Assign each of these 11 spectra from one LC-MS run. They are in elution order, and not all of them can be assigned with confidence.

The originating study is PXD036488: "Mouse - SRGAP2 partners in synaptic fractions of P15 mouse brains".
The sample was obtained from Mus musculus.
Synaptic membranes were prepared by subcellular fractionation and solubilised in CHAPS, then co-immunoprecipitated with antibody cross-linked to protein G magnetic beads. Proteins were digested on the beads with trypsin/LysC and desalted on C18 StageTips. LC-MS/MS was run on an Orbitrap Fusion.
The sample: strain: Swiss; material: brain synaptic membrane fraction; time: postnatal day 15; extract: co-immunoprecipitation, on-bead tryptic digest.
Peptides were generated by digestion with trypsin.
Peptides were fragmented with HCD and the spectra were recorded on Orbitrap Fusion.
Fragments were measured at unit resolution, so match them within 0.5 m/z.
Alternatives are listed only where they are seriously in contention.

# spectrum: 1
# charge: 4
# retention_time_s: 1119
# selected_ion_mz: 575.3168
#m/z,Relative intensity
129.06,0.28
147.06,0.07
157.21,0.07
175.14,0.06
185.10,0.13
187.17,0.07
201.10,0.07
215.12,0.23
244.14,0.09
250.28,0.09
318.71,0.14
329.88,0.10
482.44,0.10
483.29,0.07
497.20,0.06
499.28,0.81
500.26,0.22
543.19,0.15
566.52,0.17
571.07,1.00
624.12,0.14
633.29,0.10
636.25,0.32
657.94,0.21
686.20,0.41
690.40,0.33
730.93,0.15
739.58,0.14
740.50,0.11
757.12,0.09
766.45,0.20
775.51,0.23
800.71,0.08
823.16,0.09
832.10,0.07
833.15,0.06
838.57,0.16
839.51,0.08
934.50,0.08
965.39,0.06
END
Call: ELSHRLQGSGVTVNALHPGVAR
Posterior probability: 90%
Mass error: +1.2 ppm
Share of listed intensity explained: 63%
Protein's organism: Mus musculus
Residues whose order the peaks leave open: E1-L2, H4-R5, L6-V13, N14-A15, P18-A21
Matched peaks: y1 (175.14); y5 (499.28); y5^2 (250.28); y6 (636.25); y6^2 (318.71); y9 (934.50); y17^2 (838.57); y20^3 (686.20); b3 (329.88); b15^2 (775.51); b16^2 (832.10); b14-H2O^2 (730.93); b15-H2O^2 (766.45); b16-H2O^2 (823.16); a2 (215.12); b12^2 or b18^3 (633.29); p-H2O^4 (571.07); y5 M+1 (500.26)

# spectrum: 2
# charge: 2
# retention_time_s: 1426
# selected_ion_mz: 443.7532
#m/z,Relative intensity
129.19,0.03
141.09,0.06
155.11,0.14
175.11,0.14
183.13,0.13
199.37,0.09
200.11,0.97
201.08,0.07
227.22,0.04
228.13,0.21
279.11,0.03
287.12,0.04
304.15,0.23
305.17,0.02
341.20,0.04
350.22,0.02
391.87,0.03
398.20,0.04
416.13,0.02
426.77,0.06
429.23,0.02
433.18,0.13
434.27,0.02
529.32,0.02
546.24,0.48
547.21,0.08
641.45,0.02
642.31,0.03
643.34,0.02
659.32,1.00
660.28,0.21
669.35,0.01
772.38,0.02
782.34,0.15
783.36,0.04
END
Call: NIILEER
Posterior probability: 98%
Mass error: -0.2 ppm
Share of listed intensity explained: 78%
Residues whose order the peaks leave open: none
Matched peaks: y1 (175.11); y2 (304.15); y3 (433.18); y4 (546.24); y5 (659.32); y6 (772.38); b2 (228.13); b3 (341.20); y2-NH3 (287.12); y3-NH3 (416.13); y5-NH3 (642.31); a2 (200.11); y3 M+1 (434.27); y4 M+1 (547.21); y5 M+1 (660.28)

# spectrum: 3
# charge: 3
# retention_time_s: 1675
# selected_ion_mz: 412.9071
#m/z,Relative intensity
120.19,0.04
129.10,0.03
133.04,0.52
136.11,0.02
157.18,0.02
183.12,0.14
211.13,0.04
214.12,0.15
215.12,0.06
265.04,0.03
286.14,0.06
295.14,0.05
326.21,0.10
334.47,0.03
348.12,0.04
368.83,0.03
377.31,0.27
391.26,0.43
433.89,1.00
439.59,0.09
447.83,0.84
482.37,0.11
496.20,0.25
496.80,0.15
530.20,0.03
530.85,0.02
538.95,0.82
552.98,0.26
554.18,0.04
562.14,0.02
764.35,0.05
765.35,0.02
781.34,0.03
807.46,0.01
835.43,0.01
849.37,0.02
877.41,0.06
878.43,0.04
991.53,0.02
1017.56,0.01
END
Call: REERPLIPLN
Posterior probability: 99%
Mass error: +0.7 ppm
Share of listed intensity explained: 42%
Protein's organism: Mus musculus
Residues whose order the peaks leave open: R1-E2, E3-L6
Matched peaks: y1 (133.04); b2 (286.14); b6 (781.34); b6^2 (391.26); b7^2 (447.83); b8 (991.53); b8^2 (496.20); b9^2 (552.98); b7-NH3^2 (439.59); a1 (129.10)

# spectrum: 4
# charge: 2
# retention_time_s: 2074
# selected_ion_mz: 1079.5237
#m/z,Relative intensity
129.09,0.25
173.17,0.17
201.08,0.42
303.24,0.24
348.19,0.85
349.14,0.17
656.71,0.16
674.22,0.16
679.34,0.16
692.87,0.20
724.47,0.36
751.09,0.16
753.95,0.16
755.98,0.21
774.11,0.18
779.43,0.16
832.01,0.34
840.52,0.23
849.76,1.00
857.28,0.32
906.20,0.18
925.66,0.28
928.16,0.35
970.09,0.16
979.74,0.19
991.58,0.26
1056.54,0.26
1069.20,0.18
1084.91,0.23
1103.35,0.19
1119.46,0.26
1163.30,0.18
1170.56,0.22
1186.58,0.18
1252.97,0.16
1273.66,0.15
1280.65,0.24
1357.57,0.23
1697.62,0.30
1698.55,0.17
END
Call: SIFIPQDTHSAEDGNQGTIK
Posterior probability: 90%
Mass error: -0.5 ppm
Share of listed intensity explained: 43%
Protein's organism: Mus musculus
Residues whose order the peaks leave open: S1-I2, P5-D7, T8-H9, S10-K20
Matched peaks: y11 (1119.46); y13 (1357.57); y13^2 (679.34); y16 (1697.62); y16^2 (849.76); y17^2 (906.20); y18^2 (979.74); b2 (201.08); b3 (348.19); y1-H2O (129.09); y16-H2O^2 (840.52); a2 (173.17); y16 M+1 (1698.55)

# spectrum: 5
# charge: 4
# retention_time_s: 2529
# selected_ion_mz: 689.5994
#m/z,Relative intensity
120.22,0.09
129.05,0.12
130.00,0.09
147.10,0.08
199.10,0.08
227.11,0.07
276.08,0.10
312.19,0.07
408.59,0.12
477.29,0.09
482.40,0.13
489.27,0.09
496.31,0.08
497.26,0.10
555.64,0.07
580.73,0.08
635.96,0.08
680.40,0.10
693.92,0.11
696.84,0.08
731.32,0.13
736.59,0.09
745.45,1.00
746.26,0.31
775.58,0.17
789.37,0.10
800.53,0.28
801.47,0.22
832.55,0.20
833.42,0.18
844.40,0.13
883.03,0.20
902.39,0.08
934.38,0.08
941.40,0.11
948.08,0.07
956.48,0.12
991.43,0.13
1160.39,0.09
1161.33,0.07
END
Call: KEKESEIFFQPSQGYRPPPFSEK
Posterior probability: 90%
Mass error: +1.1 ppm
Share of listed intensity explained: 46%
Protein's organism: Mus musculus
Residues whose order the peaks leave open: K1-E6, F9-Q10, S12-S21
Matched peaks: y1 (147.10); y2 (276.08); y12^2 (696.84); y13^2 (745.45); y15^2 (883.03); y16^2 (956.48); b6 (731.32); b7 (844.40); b8 (991.43); b8^2 (496.31); y1-H2O (129.05); y14-H2O^2 (800.53); b4-H2O or y13^3 (497.26)

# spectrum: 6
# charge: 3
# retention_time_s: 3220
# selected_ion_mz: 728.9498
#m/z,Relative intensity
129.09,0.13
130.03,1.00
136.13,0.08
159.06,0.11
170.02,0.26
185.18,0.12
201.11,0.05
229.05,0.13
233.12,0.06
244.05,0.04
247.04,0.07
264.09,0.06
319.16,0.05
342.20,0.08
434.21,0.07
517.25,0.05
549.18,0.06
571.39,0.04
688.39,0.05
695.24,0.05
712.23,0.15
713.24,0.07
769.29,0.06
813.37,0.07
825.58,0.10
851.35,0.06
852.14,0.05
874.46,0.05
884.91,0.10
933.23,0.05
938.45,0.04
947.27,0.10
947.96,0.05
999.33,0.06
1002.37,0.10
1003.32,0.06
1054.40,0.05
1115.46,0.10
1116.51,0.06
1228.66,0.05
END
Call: EEEDGEEESEEDAGSM(+15.99)LGAR
Posterior probability: 60%
Matched peaks: y15^2 (813.37); b2^2 (130.03); b8 (947.27); y2-NH3 (229.05); b12-H2O^2 (695.24)

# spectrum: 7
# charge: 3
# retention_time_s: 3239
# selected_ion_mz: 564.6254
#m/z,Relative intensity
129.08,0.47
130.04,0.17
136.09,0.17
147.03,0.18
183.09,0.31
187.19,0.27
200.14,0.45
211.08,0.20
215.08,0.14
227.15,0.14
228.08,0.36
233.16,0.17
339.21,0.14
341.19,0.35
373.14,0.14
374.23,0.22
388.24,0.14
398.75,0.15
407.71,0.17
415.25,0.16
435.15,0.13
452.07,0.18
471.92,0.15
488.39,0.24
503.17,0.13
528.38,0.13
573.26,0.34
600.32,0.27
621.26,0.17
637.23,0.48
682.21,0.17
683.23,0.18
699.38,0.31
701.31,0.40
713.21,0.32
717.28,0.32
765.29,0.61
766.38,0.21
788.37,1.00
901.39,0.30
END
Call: NMKELTPLQAMM(+15.99)LR
Posterior probability: 85%
Could also be: NMKELTPLQAM(+15.99)MLR, 10%
The doubt is over which residue is modified.
Mass error: -1.5 ppm
Share of listed intensity explained: 30%
Protein's organism: Mus musculus
Residues whose order the peaks leave open: N1-K3, L5-T6, A10-M11, M12-R14
Matched peaks, assuming the first: y3 (435.15); y5 (637.23); y6 (765.29); y8^2 (488.39); b3 (374.23); b4 (503.17); b6 (717.28); b7^2 (407.71); b9^2 (528.38); b2-H2O (228.08); b7-H2O^2 (398.75); y6 M+1 (766.38)

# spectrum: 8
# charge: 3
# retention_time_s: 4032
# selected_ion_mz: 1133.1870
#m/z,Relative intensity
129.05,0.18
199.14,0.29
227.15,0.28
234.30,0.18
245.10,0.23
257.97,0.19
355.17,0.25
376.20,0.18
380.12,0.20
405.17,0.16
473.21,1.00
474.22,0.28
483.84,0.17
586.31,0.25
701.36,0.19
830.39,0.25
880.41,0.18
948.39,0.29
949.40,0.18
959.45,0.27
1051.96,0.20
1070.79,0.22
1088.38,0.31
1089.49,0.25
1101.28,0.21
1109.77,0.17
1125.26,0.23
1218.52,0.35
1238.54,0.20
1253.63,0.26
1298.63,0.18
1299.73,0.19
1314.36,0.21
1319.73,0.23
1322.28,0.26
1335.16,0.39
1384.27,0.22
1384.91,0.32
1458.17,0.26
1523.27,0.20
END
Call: LLQEFVYEREGNTEEDDLEEEEDLPAASK
Posterior probability: 90%
Mass error: +0.7 ppm
Share of listed intensity explained: 42%
Protein's organism: Mus musculus
Residues whose order the peaks leave open: E4-F5, V6-E19, A26-K29
Matched peaks: y4 (376.20); y5 (473.21); y6 (586.31); y7 (701.36); y8 (830.39); y9 (959.45); y10 (1088.38); y24^2 (1384.27); b2 (227.15); b3 (355.17); y1-H2O (129.05); a2 (199.14); y5 M+1 (474.22); y10 M+1 (1089.49)

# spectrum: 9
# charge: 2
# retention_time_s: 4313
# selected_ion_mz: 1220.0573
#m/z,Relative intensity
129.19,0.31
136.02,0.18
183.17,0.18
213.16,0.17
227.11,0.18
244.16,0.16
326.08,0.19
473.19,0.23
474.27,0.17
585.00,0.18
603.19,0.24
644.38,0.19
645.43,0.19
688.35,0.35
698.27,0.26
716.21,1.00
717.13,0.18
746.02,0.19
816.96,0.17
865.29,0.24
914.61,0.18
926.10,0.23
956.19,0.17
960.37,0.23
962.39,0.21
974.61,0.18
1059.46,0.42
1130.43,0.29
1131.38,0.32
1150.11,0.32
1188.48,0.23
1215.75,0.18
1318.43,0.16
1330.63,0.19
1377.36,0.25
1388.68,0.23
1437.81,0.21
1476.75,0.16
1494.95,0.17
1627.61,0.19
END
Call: TDKEEIPFVETVSVNDDNTSEA
Posterior probability: 90%
Mass error: +1.1 ppm
Share of listed intensity explained: 38%
Protein's organism: Mus musculus
Residues whose order the peaks leave open: T1-E5, P7-F8, S13-V14, N15-A22
Matched peaks: y8 (865.29); b5 (603.19); b6 (716.21); b8 (960.37); b9 (1059.46); b10 (1188.48); b11^2 (645.43); b12 (1388.68); b6-H2O (698.27); a6 (688.35); b6 M+1 (717.13)

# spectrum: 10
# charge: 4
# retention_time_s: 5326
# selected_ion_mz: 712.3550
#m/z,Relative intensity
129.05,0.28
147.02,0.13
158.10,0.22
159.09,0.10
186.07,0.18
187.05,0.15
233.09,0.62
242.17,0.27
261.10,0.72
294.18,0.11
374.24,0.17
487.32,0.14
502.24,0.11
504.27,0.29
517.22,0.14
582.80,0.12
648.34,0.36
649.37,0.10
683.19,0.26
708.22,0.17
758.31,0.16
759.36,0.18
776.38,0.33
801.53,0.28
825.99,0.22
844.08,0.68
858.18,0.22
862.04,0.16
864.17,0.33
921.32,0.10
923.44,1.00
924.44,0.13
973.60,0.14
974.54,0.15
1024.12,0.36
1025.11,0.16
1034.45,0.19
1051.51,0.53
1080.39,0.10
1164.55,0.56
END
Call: AGEGNEEISNMIHSYIKEIEDLRAK
Posterior probability: 99%
Mass error: -0.3 ppm
Share of listed intensity explained: 33%
Protein's organism: Mus musculus
Residues whose order the peaks leave open: A1-G2, N5-E7, S9-N10, H13-K17, E18-D21, R23-A24
Matched peaks: y1 (147.02); y3 (374.24); y4 (487.32); y8 (973.60); y13^2 (801.53); y14^2 (858.18); y15^2 (923.44); y17^2 (1024.12); y18^2 (1080.39); y22^3 (864.17); b2 (129.05); b4^2 (158.10); p-H2O^4 (708.22)

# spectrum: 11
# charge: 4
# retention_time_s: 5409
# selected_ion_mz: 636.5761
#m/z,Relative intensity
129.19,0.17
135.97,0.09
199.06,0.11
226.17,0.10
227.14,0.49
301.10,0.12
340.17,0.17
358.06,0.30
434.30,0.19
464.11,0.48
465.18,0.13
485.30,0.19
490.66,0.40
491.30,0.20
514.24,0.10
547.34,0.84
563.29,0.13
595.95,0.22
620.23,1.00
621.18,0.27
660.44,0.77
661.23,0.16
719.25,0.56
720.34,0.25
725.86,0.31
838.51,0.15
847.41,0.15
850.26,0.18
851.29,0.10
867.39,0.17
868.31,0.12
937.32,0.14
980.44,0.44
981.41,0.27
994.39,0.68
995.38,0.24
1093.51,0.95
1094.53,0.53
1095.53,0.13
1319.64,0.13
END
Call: EPLLRVAVTGGTHGNEMCGVYLAR
Posterior probability: 60%
Matched peaks: y13^2 (725.86); b2 (227.14); b3 (340.17); b9^2 (490.66); b11^2 (547.34); y6-H2O (660.44); a2 (199.06); b11 or b21^2 (1093.51); Imm-Y (135.97)